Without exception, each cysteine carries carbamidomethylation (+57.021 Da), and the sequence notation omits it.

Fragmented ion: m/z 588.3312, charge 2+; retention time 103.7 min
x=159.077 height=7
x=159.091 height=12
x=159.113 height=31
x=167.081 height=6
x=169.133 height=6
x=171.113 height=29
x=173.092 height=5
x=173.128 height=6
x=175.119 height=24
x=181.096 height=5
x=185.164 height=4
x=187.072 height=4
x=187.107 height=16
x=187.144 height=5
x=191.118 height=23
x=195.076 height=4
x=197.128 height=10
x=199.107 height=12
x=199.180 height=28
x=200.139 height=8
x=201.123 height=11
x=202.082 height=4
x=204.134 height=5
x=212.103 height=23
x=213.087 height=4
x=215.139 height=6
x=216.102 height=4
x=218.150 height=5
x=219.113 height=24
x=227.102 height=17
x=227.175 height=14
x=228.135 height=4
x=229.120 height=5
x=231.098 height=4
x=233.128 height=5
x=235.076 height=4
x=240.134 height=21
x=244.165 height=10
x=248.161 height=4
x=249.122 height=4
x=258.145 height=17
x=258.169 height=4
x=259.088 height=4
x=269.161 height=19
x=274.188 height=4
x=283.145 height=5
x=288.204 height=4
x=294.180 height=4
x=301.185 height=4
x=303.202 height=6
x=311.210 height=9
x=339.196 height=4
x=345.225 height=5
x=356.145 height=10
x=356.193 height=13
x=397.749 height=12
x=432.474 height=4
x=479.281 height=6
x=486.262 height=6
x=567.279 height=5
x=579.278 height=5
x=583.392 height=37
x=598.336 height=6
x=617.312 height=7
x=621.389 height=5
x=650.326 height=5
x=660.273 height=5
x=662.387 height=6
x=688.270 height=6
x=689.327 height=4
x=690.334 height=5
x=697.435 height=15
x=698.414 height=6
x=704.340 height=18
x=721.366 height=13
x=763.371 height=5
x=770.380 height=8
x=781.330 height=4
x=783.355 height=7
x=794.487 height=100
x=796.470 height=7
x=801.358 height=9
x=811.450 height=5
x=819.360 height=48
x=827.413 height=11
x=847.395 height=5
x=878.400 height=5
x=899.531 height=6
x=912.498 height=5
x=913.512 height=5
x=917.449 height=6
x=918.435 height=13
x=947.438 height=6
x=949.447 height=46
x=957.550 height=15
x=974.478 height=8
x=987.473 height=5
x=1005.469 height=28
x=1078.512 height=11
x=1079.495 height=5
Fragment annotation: 175.119 [y1] | 274.188 [y2] | 583.392 [y5] | 697.435 [y6] | 794.487 [y7] | 397.749 [y7++] | 957.550 [y8] | 479.281 [y8++] | 219.113 [b2] | 191.118 [a2]
First choice: AFYPNPVIVR
Reliability: 0.99
Modified residues: none
Calculated monoisotopic mass: 1174.6499 Da
Mass error: -1.7 ppm
Bond coverage: 6 of 9
Species: Aquifex aeolicus
Neutral mass: 1174.648 Da
Peptide ends: one end was not made by the enzyme

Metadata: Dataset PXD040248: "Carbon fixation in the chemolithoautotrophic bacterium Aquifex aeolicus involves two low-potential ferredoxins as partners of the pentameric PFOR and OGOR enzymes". The biological source of the sample is Aquifex aeolicus. Conditions of this sample: strain: VF5; material: cells; medium: SME mineral medium with thiosulfate under H2/CO2; time: late exponential phase; extract: total protein extract (5% SDS), S-Trap digestion. The digest was prepared with trypsin. Note that the data were acquired on Q Exactive with HCD fragmentation.